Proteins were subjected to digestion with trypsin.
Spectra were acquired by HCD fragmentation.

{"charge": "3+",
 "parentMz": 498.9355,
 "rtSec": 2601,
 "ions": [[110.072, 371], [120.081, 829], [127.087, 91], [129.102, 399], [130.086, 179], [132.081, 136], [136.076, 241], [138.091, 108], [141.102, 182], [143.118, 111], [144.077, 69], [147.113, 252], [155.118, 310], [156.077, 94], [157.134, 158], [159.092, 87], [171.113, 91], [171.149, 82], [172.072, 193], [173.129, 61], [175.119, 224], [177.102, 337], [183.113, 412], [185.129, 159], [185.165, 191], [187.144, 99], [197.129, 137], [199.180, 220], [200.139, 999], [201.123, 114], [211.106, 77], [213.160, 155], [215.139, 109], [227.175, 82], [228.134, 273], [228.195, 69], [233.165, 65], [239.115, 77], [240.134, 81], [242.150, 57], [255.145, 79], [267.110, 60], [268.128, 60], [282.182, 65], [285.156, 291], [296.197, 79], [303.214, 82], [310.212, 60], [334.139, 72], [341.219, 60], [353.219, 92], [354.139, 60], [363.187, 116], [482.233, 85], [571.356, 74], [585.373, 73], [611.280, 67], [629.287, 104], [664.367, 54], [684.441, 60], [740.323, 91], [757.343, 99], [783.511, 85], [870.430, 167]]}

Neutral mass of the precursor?
The neutral mass is 1493.785 Da, from (m/z − 1.00728) × 3.

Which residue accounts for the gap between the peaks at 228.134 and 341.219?
With a residue mass of 113.084, leucine or isoleucine (L/I) matches the gap of 113.085.

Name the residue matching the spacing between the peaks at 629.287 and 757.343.
Subtraction gives 128.056, which matches the residue mass of glutamine (Q) (128.059).

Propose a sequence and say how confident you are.
1. NLLNGLLQEHTDK [almost certain]

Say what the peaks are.
a2: 200.139
y1-H2O: 129.102
imm. H: 110.072
int. LNG: 285.156
b2: 228.134
y1: 147.113
y1-NH3: 130.086
y7: 870.430
y3: 363.187
y5: 629.287
y6: 757.343
y6-NH3: 740.323
y4-H2O: 482.233
b2-NH3: 211.106
y5-H2O: 611.280
int. HTD: 354.139
b3: 341.219

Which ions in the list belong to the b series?
b2 and b3.

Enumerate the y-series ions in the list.
y1, y3, y5, y6 and y7.